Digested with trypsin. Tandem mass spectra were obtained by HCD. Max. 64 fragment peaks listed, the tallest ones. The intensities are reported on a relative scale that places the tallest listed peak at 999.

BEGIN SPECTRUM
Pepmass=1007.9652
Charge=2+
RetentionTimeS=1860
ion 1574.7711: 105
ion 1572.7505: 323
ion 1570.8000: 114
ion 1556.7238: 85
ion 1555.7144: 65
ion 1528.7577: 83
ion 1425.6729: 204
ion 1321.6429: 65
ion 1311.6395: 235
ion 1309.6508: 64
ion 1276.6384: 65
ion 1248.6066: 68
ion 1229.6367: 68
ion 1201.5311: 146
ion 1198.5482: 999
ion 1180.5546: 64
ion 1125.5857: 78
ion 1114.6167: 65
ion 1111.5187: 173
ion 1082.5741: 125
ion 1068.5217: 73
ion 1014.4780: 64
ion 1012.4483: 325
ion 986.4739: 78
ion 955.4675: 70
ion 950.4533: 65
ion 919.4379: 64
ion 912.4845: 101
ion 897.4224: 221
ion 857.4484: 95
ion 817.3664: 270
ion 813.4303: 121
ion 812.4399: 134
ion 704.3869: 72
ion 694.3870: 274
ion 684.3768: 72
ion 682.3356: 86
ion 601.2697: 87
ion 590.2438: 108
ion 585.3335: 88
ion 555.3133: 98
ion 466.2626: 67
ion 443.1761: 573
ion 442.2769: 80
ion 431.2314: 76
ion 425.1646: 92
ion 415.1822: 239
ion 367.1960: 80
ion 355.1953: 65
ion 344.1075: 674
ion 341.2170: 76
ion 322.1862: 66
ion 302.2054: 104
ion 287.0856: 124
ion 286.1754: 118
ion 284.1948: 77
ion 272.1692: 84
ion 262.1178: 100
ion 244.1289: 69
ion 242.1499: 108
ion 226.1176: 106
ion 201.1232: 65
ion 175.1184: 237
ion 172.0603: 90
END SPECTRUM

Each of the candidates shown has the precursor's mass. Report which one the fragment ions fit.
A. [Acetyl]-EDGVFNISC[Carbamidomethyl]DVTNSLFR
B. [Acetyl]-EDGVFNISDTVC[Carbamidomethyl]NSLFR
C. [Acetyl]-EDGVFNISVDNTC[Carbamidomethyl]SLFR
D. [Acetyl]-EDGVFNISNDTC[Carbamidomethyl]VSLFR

Which one? C, [Acetyl]-EDGVFNISVDNTC[Carbamidomethyl]SLFR.

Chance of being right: 0.99
Peak assignments: b_1 = 172.06; y_1 = 175.12; internal IS = 201.12; internal FN = 262.12; b_2 = 287.09; y_2 = 322.19; b_3 = 344.11; a_4 = 415.18; b_4-H2O = 425.16; b_4 = 443.18; b_5 = 590.24; y_5 = 682.34; b_7 = 817.37; y_7 = 897.42; y_8 = 1012.45; y_9 = 1111.52; y_10 = 1198.55; y_11 = 1311.64; y_12 = 1425.67; y_13-NH3 = 1555.71; y_13-NH3 isotope = 1556.72; y_13 = 1572.75